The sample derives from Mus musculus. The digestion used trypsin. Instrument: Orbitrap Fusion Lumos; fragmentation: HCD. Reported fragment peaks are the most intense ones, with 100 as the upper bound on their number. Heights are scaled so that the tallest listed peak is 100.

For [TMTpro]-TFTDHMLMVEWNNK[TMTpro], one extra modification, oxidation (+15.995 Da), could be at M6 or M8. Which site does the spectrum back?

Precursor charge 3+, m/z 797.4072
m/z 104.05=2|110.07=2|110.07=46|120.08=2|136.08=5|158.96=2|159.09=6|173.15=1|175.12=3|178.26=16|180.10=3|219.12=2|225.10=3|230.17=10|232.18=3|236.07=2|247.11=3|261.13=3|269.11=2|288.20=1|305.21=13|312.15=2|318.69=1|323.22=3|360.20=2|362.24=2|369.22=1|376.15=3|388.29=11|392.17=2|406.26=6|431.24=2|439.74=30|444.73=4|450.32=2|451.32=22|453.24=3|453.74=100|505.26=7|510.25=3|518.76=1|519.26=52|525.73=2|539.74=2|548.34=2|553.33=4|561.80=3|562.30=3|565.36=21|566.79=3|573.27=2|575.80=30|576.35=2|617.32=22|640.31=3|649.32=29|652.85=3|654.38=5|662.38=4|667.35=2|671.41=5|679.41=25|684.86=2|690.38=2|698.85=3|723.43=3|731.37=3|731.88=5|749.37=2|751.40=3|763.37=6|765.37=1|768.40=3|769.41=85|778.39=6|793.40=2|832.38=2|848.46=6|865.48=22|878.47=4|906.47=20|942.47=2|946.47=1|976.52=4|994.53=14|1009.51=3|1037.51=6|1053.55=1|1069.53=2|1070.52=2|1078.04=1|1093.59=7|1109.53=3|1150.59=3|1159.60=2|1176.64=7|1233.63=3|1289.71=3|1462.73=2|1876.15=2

Agreement with b(6)++ at 519.26, b(7)++ at 575.80 and b(6)+ at 1037.51 is found for M8 but not for M6. The modification sits at M8, so the peptide is [TMTpro]-TFTDHMLM[Oxidation]VEWNNK[TMTpro].

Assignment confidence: 99%
What each peak is: 104.05 -> Imm-M, 110.07 -> Imm-H, 120.08 -> Imm-F, 159.09 -> Imm-W, 219.12 -> internal M[Oxidation]V-CO, 247.11 -> internal M[Oxidation]V, 261.13 -> internal LM[Oxidation], 269.11 -> internal HM, 305.21 -> cleaved tag, 360.20 -> internal LM[Oxidation]V, 376.15 -> internal M[Oxidation]VE, 392.17 -> internal MLM[Oxidation], 406.26 -> b(1)+, 444.73 -> b(5)-H2O++, 451.32 -> y(1)+, 453.74 -> b(5)++, 510.25 -> b(6)-H2O++, 519.26 -> b(6)++, 548.34 -> y(2)-NH3+, 553.33 -> b(2)+, 565.36 -> y(2)+, 566.79 -> b(7)-H2O++, 575.80 -> b(7)++, 640.31 -> b(8)-H2O++, 649.32 -> b(8)++, 654.38 -> b(3)+, 662.38 -> y(3)-NH3+, 679.41 -> y(3)+, 698.85 -> b(9)++, 751.40 -> b(4)-H2O+, 763.37 -> b(10)++, 769.41 -> b(4)+, 848.46 -> y(4)-NH3+, 865.48 -> y(4)+, 878.47 -> a(5)+, 906.47 -> b(5)+, 976.52 -> y(5)-H2O+, 994.53 -> y(5)+, 1009.51 -> a(6)+, 1037.51 -> b(6)+, 1093.59 -> y(6)+, 1150.59 -> b(7)+, 1176.64 -> y(7)-CH4SO+, 1233.63 -> b(8)-CH4SO+, 1289.71 -> y(8)-CH4SO+